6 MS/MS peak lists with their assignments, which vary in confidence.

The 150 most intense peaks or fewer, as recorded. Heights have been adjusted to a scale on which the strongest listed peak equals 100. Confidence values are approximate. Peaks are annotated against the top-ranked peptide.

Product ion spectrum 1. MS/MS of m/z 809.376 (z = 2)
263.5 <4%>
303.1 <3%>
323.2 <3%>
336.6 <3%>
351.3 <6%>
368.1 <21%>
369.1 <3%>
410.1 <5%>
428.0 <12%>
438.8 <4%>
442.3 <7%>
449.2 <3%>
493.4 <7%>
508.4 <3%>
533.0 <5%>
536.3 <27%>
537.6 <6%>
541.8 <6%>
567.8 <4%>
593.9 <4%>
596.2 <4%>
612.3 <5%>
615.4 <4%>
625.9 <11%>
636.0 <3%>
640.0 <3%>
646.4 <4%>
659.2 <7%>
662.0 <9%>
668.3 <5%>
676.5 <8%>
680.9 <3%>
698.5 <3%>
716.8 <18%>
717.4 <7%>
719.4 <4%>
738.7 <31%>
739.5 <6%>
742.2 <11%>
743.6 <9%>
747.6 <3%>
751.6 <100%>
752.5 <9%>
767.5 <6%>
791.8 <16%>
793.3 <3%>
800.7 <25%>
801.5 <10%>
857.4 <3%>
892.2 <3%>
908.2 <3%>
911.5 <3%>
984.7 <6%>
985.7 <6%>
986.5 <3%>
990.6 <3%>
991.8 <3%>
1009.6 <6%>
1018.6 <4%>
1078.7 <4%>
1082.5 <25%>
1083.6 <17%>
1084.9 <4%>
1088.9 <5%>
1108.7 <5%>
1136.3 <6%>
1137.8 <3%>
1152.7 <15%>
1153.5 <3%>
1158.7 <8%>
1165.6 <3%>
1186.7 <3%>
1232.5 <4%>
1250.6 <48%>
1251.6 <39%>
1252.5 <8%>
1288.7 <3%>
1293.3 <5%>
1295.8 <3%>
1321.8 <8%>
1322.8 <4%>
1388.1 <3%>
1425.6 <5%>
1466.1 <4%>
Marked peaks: 442.3 is y4, 857.4 is y7 +M(ox)TS(ph), 1082.5 is y9 +PQ, 541.8 is y9++, 1250.6 is y11 +PA, 625.9 is y11++, 368.1 is b4, 536.3 is b6 +PA, 1009.6 is b10, 1152.7 is y11-H3PO4, 1232.5 is y11-H2O, 676.5 is y13-H3PO4++, 351.3 is b4-NH3, 615.4 is b7-H2O, 1078.7 is b11-H3PO4, 1288.7 is b13-H3PO4, 1425.6 is b14-H2O, 508.4 is a6, 800.7 is precursor-H2O++, 369.1 is b4 isotope, 1083.6 is y9 isotope, 1251.6 is y11 isotope
Candidate peptides:
  APQAPAPQM(ox)TS(ph)PLGR (95%)
Cleavages seen: 5 of 14

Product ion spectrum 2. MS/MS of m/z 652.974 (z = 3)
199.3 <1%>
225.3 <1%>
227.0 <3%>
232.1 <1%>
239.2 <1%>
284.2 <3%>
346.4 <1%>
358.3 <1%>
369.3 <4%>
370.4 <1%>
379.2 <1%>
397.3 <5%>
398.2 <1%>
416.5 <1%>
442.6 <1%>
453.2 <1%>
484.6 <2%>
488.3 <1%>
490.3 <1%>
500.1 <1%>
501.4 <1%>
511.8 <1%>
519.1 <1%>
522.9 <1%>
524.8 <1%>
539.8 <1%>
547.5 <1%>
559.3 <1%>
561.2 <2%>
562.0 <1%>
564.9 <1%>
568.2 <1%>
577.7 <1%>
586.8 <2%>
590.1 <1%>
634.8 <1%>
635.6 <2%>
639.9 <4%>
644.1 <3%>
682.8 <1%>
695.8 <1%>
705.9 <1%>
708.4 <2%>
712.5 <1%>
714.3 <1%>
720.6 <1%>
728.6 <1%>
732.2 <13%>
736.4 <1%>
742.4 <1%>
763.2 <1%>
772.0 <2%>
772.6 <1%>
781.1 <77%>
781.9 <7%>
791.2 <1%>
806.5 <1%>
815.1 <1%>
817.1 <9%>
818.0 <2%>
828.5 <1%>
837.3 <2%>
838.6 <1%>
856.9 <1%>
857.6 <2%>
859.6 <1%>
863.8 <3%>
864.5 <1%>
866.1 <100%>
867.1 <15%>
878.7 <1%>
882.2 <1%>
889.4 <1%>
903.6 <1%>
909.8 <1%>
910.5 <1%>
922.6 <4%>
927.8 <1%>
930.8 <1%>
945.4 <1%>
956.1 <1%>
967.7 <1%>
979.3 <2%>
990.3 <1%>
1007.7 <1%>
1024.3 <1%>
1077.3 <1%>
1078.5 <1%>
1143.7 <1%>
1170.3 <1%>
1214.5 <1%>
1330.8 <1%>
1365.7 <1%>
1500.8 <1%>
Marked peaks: 781.1 is y13++, 837.3 is y14++ +L, 866.1 is y15++ +G, 922.6 is y16++ +L, 227.0 is b2 +LL, 284.2 is b3 +G, 397.3 is b4 +L, 863.8 is b15++, 644.1 is y6-H3PO4, 639.9 is y11-H3PO4++, 817.1 is y15-H3PO4++, 369.3 is a4, 732.2 is y12++ or y13-H3PO4++, 398.2 is b4 isotope
Candidate peptides:
  LLGLPSLES(ph)PKVT(ph)DDGR (80%)
  LLGLPS(ph)LESPKVT(ph)DDGR (15%)

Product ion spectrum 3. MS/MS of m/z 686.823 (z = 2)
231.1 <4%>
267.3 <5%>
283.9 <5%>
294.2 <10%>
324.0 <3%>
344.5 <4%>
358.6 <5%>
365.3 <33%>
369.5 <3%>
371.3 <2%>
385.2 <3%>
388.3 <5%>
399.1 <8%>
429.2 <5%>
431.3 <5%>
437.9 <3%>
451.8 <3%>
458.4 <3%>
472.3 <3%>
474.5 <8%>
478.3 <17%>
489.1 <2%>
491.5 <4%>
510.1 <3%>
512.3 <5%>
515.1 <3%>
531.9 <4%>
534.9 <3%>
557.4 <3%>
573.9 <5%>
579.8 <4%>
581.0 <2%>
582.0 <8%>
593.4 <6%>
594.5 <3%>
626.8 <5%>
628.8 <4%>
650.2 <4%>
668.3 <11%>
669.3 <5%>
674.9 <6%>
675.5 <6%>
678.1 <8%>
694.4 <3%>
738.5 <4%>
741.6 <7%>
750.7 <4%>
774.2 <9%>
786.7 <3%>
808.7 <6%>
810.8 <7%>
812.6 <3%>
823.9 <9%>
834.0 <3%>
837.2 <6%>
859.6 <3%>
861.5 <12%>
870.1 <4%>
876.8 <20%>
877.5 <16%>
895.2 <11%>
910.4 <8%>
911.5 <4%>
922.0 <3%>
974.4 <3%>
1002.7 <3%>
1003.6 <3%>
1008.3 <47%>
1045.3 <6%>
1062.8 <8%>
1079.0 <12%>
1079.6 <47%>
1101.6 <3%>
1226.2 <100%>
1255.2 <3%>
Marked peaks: 294.2 is y2 +FK, 365.3 is y3 +A, 478.3 is y4 +L, 694.4 is y6 +SE, 861.5 is y7 +S(ph), 974.4 is y8 +L, 1045.3 is y9 +A, 399.1 is b4, 512.3 is b5 +L, 895.2 is b8 +S(ph)SE, 1008.3 is b9 +L, 1079.6 is b10 +A, 1226.2 is b11 +F, 668.3 is b7-H3PO4, 910.4 is b9-H3PO4, 669.3 is b7-H3PO4 isotope, 911.5 is b9-H3PO4 isotope
Candidate peptides:
  (ac)-AVDALS(ph)SELAFK (70%)
  (ac)-AVDALSS(ph)ELAFK (25%)

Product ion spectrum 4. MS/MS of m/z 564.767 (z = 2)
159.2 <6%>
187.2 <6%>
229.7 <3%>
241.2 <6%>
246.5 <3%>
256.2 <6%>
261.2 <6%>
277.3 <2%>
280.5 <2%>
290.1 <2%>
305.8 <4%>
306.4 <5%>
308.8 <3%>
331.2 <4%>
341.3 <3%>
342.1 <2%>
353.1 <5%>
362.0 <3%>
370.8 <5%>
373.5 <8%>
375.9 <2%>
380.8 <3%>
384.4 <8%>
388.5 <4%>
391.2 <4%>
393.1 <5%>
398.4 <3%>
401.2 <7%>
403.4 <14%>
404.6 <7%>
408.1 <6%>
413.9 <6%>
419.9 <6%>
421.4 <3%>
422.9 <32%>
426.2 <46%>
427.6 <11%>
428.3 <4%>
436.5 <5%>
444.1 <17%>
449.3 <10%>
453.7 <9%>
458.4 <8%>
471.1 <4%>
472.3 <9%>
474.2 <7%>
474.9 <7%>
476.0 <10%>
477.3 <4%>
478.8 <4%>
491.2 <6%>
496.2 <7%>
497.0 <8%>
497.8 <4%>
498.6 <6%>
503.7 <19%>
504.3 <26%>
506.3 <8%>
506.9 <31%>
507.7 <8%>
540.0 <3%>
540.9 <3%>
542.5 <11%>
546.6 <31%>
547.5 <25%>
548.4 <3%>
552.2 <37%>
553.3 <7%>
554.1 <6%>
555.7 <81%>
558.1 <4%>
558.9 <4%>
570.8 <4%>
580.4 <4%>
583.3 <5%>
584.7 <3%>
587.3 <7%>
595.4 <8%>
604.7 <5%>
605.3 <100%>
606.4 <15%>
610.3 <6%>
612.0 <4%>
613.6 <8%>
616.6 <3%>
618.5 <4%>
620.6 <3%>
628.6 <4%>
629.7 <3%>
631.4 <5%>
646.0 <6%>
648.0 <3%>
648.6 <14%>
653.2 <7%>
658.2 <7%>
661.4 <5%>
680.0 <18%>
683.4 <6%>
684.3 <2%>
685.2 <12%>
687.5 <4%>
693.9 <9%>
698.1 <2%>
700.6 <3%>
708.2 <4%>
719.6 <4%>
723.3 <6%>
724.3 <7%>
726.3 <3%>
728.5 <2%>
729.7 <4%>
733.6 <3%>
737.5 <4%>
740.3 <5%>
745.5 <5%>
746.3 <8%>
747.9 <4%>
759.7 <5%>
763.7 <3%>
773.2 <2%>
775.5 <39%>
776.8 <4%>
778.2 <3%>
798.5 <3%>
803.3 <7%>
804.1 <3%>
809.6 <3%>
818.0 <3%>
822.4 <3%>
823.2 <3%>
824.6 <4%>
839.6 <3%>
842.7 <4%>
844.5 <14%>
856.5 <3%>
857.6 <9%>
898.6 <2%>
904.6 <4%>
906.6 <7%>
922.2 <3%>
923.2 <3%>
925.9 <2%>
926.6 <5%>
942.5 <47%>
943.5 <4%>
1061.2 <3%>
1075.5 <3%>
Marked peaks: 290.1 is y2 +DR, 403.4 is y3 +L, 504.3 is y4 +T, 605.3 is y5 +T, 775.5 is y7 +GL, 942.5 is y8 +S(ph), 187.2 is b2 +SV, 726.3 is b7, 587.3 is y5-H2O, 844.5 is y8-H3PO4, 422.9 is y8-H3PO4++, 256.2 is b3-H3PO4, 426.2 is b5-H3PO4, 506.3 is b5-H2O, 856.5 is b9-H3PO4, 159.2 is a2, 555.7 is precursor-H2O++, 606.4 is y5 isotope
Candidate peptides:
  SVS(ph)GLTTLDR (90%)
  SVSGLT(ph)TLDR (5%)
Cleavages seen: 6 of 9

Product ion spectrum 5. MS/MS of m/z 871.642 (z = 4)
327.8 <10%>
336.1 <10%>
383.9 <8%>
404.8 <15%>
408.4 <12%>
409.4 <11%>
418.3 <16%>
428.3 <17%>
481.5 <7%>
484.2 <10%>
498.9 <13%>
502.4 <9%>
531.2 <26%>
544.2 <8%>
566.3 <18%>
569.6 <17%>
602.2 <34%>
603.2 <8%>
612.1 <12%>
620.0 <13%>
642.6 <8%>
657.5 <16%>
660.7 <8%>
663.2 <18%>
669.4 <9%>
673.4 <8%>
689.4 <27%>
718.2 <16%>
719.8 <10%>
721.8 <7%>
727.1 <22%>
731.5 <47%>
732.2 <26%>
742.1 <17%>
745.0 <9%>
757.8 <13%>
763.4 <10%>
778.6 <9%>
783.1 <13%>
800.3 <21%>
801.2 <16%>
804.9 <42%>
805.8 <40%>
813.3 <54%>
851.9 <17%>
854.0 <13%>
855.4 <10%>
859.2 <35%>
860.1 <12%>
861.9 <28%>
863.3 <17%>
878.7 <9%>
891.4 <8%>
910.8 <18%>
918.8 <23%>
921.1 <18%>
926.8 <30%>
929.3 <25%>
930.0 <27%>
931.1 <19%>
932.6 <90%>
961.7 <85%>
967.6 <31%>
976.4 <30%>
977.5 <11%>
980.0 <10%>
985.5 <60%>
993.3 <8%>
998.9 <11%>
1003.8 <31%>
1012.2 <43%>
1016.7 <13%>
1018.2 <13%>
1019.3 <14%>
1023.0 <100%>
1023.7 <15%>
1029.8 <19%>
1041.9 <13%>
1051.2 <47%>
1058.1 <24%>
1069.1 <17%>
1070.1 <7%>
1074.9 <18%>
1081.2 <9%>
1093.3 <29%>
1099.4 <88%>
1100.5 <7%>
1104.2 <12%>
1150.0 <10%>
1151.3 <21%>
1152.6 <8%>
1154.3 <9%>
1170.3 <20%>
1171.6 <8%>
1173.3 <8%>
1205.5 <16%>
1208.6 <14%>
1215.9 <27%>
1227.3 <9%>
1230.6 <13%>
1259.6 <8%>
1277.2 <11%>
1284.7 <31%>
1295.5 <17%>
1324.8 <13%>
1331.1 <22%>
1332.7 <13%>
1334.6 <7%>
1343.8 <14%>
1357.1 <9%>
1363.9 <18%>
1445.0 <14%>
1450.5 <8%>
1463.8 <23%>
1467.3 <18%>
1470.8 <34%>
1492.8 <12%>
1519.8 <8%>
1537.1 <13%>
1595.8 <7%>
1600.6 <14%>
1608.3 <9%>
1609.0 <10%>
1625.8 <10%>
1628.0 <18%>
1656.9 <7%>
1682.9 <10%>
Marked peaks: 544.2 is y6, 657.5 is y7 +I, 731.5 is y15++, 929.3 is y19++, 1051.2 is y21++ +RS, 1173.3 is y23++ +ED, 1230.6 is y24++ +D, 859.2 is y25+++ +D, 932.6 is y27+++ +YG, 961.7 is y28+++ +S, 985.5 is y29+++ +A, 1023.0 is y30+++ +L, 531.2 is b4, 602.2 is b5 +A, 689.4 is b6 +S, 918.8 is b16++, 976.4 is b17++ +D, 1012.2 is b18++ +A, 1470.8 is b27++, 891.4 is b8-H2O, 967.6 is b17-H2O++, 1492.8 is b29-H3PO4++, 603.2 is b5 isotope
Candidate peptides:
  (ac)-M(ox)DLLASYGDDEDRSPLDAPES(ph)PTAAAIAASAPK (85%)
Cleavages seen: 14 of 32

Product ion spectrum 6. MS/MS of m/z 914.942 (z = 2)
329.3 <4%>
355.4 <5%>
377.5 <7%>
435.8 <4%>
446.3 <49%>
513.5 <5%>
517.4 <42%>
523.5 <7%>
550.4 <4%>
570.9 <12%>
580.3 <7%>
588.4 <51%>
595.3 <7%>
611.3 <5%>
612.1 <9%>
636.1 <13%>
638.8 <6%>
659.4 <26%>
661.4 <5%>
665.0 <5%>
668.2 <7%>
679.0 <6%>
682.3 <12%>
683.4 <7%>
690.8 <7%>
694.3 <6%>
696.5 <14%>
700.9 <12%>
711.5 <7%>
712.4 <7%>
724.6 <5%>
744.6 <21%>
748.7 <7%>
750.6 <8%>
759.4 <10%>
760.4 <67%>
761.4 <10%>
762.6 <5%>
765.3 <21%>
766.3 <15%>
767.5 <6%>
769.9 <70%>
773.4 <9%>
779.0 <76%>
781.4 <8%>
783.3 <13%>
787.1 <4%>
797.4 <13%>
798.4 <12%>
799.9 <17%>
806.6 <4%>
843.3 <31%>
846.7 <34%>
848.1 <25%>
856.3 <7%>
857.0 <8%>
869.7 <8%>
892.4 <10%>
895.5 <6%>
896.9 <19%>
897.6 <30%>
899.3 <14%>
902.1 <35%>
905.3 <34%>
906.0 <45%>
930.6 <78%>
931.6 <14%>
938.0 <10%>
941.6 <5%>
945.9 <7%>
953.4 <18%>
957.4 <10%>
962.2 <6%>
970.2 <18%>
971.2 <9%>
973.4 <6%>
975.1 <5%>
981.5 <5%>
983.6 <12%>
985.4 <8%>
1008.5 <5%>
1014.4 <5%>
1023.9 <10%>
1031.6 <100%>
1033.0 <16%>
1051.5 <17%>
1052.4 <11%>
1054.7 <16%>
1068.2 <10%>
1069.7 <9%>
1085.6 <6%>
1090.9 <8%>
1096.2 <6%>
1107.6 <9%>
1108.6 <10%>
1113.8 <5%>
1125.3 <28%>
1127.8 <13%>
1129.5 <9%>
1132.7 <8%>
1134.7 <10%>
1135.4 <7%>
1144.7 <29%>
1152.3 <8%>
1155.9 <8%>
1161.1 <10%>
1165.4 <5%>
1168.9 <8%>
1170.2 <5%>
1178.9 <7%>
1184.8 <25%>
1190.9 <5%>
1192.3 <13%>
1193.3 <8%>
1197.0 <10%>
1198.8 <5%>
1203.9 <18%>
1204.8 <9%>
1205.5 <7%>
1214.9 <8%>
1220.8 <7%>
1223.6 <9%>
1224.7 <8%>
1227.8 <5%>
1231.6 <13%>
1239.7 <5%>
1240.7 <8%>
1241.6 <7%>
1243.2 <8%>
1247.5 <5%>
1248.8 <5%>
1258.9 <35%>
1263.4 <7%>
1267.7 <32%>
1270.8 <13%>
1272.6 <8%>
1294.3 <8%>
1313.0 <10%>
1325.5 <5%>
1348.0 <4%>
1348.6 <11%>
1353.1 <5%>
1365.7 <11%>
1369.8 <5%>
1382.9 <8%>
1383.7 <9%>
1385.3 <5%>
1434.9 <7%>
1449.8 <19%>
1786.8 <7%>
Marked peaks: 446.3 is y4, 517.4 is y5 +A, 588.4 is y6 +A, 659.4 is y7 +A, 760.4 is y8 +T, 930.6 is y10 +GL, 1031.6 is y11 +T, 1144.7 is y12 +L, 1258.9 is y13 +N, 744.6 is y15++ +TQ, 798.4 is b7, 899.3 is b8 +T, 1383.7 is b14, 1240.7 is y13-H2O, 1369.8 is y14-NH3, 779.0 is y16-H3PO4++, 668.2 is b6-NH3, 781.4 is b7-NH3, 1051.5 is b10-H2O, 1223.6 is b12-H2O, 1365.7 is b14-H2O, 906.0 is precursor-H2O++, 761.4 is y8 isotope, 931.6 is y10 isotope, 1052.4 is b10-H2O isotope, 1224.7 is b12-H2O isotope
Candidate peptides:
  SSS(ph)TQNLTGLTAAASLAR (55%)
  SS(ph)STQNLTGLTAAASLAR (20%)
  S(ph)SSTQNLTGLTAAASLAR (10%)
  SSST(ph)QNLTGLTAAASLAR (10%)

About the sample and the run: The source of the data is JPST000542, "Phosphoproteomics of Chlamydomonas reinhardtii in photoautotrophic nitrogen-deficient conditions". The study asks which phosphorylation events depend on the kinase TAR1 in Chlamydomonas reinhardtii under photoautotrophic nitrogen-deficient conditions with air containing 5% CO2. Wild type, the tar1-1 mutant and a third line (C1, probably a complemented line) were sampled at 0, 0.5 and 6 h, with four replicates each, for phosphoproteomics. Phosphopeptide-enriched digests of Chlamydomonas cells analysed by LC-MS/MS on an LTQ Orbitrap. Conditions of this sample: organism: Chlamydomonas reinhardtii; material: cells; genotype: tar1-1 mutant; medium: photoautotrophic, nitrogen-deficient, air with 5% CO2. Cleavage enzyme: trypsin. These spectra were measured on LTQ Orbitrap. Expect fragment mass errors of up to 0.5 m/z.